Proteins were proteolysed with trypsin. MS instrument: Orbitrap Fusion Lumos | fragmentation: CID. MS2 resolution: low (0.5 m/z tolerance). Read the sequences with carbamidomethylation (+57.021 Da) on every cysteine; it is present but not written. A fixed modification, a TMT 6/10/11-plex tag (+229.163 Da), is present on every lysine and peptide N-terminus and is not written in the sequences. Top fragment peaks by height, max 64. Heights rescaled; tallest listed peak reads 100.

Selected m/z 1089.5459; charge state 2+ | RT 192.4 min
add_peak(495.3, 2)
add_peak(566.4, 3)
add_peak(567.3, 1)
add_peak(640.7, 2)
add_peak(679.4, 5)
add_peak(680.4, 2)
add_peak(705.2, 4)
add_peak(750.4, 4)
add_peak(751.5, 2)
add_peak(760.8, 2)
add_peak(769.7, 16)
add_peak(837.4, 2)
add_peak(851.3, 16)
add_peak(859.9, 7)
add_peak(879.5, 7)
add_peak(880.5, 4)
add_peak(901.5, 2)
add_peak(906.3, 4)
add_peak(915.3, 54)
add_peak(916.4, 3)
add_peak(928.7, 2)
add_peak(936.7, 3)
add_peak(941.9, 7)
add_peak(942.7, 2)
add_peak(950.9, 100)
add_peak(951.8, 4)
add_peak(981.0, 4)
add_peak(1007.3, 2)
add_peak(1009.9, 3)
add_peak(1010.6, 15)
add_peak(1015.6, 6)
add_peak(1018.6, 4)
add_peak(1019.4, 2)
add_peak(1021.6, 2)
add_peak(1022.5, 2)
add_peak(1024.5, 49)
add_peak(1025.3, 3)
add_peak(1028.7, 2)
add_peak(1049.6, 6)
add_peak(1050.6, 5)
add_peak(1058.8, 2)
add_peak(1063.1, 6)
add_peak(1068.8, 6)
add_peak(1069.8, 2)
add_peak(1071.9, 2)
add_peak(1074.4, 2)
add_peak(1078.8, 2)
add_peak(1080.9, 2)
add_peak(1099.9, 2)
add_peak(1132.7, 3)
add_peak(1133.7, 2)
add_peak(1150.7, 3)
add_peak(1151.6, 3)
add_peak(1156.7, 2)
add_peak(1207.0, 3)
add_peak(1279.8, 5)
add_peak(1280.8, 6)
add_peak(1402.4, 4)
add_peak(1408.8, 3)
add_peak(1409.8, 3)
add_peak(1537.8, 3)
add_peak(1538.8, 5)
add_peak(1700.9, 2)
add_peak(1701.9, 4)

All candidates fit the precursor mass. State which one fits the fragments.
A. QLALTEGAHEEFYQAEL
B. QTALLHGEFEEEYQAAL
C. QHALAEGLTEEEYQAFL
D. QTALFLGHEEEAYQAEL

C, sequence QHALAEGLTEEEYQAFL. The counts of b and y ions that match are 9 for A, 3 for B, 20 for C and 2 for D.

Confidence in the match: very high
Assigned peaks:
b(2) 495.3
b(3) 566.4
b(4) 679.4
b(5) 750.4
b(6) 879.5
b(8) 1049.6
b(9) 1150.7
b(10) 1279.8
b(11) 1408.8
b(12) 1537.8
b(12)++ 769.7
b(13) 1700.9
b(14)++ 915.3
b(15)++ 950.9
b(16)++ 1024.5
y(8)-H2O 1010.6
b(9)-H2O 1132.7
b(13)++ or a(6) 851.3
b(4) 13C 680.4
b(5) 13C 751.5
b(6) 13C 880.5
b(8) 13C 1050.6
b(11) 13C 1409.8